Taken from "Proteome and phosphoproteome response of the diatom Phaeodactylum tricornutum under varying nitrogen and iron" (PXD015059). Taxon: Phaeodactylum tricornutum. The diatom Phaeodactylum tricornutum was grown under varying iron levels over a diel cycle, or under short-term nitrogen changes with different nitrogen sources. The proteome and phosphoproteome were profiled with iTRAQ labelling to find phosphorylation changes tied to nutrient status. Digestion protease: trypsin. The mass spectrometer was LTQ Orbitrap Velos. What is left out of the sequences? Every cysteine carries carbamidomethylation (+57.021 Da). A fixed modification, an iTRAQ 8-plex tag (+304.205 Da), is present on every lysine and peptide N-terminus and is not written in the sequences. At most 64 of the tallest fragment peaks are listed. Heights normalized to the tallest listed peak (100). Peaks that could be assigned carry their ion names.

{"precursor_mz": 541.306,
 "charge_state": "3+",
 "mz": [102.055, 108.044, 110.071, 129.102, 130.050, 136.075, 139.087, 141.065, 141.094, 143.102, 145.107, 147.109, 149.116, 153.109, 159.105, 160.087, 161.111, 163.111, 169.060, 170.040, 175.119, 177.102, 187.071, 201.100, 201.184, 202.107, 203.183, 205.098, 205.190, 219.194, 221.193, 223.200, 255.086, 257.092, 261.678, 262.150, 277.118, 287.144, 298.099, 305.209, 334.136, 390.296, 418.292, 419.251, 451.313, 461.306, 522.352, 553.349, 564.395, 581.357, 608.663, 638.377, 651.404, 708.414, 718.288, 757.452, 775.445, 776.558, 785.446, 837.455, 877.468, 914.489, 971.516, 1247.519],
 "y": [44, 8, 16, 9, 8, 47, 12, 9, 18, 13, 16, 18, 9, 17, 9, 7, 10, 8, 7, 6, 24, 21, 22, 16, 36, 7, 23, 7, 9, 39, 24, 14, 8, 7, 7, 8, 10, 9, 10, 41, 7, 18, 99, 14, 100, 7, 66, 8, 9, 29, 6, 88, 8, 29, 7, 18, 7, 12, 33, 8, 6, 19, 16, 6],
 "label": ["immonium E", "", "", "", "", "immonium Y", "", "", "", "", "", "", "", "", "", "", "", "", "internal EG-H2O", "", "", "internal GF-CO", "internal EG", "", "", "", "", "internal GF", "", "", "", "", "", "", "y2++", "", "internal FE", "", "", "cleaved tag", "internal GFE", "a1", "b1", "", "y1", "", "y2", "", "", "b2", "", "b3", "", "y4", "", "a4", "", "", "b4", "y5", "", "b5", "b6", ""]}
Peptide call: IYGFEGEAK
Assignment confidence: almost certain
Next best: none
Modified residues: only the fixed ones
Share of listed intensity explained: 59%
Bonds covered: 8 of 8
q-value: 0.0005
Protein: Serine/threonine-protein phosphatase T (PTTT1_LOCUS2572, A0A8J9RZD4)
Position in protein: 327-335
Protein's organism: Phaeodactylum tricornutum
Observed mass: 1620.896 Da
Residues whose order the peaks leave open: none